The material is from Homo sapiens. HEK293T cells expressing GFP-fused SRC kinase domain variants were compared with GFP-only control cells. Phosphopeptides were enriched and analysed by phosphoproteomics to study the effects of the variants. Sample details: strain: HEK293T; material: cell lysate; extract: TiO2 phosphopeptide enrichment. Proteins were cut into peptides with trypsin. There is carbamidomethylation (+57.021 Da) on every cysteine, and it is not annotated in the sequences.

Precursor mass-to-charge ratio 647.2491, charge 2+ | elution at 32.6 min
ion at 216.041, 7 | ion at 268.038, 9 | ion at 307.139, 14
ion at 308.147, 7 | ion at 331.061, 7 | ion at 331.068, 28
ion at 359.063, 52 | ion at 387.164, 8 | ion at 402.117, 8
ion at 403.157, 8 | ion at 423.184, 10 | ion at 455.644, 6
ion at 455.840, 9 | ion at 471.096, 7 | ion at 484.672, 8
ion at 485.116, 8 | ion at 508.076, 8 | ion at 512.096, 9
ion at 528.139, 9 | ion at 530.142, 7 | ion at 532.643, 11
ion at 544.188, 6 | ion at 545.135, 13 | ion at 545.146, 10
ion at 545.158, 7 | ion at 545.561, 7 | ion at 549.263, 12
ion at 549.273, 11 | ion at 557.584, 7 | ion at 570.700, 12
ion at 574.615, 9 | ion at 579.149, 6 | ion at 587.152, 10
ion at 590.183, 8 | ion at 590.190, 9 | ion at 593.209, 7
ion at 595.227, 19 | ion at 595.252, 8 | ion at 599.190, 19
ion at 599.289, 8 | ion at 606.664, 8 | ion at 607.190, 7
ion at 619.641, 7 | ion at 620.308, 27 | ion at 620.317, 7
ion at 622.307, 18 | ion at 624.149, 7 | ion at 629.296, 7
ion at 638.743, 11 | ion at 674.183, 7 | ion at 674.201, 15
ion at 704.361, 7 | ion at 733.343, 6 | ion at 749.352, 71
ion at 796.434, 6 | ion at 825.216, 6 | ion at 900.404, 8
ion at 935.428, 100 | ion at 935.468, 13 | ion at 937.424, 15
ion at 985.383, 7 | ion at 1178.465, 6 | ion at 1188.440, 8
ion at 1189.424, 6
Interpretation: DY[Phospho]WEAELCK
Estimated probability: 99%
Modifications: phosphorylation on Y2; Molecular formula: C54H77N12O21PS; Calculated mass: 1292.4785 Da; Mass error: +4.0 ppm; Protein match: Nucleosome-remodeling factor subunit BPTF (BPTF, Q12830); Residues: 510-518; Species: Homo sapiens; Residues whose order the peaks leave open: E6-L7, C8-K9
Ions assigned: 307.139 y(2) | 549.273 y(4) | 620.308 y(5) | 749.352 y(6) | 935.428 y(7) | 1178.465 y(8) | 359.063 b(2) | 545.146 b(3) | 674.183 b(4) | 331.068 a(2) | 638.743 prec-17(2+) | 387.164 int WEA | 216.041 Imm-Y(ph)